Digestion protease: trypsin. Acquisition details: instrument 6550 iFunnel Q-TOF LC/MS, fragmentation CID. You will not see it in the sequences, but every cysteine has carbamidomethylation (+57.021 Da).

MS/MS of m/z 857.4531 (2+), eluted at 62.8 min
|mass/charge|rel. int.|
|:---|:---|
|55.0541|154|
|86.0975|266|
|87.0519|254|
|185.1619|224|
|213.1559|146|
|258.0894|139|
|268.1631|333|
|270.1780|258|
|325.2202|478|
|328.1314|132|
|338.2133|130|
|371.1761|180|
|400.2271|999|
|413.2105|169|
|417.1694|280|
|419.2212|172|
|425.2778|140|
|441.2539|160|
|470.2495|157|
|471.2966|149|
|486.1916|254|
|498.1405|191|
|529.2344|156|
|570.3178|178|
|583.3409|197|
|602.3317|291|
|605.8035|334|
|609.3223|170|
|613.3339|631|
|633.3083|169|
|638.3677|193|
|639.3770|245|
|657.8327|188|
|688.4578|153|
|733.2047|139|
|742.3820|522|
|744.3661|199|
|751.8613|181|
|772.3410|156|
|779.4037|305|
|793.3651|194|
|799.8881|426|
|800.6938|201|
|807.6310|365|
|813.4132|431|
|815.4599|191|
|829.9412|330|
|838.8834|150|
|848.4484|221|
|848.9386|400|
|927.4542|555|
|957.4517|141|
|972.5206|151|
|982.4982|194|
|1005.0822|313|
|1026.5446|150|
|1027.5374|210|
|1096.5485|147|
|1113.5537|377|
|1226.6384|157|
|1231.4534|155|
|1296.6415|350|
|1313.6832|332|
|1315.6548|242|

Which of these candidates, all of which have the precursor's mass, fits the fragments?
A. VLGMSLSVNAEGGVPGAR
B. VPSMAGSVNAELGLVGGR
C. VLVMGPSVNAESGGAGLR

Select A (VLGMSLSVNAEGGVPGAR). Tally of matched b and y ions: 11 for A, 0 for B and 1 for C.

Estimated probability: 99%
Fragment ions: 86.0975 (imm. L/I), 185.1619 (a2), 213.1559 (b2), 270.1780 (b3), 400.2271 (y4), 613.3339 (y7), 742.3820 (y8), 813.4132 (y9), 848.4484 (precursor-H2O^2+), 848.9386 (precursor-NH3^2+), 927.4542 (y10), 972.5206 (b10), 1096.5485 (y12-NH3), 1113.5537 (y12), 1226.6384 (y13), 1296.6415 (b14-H2O), 1313.6832 (y14)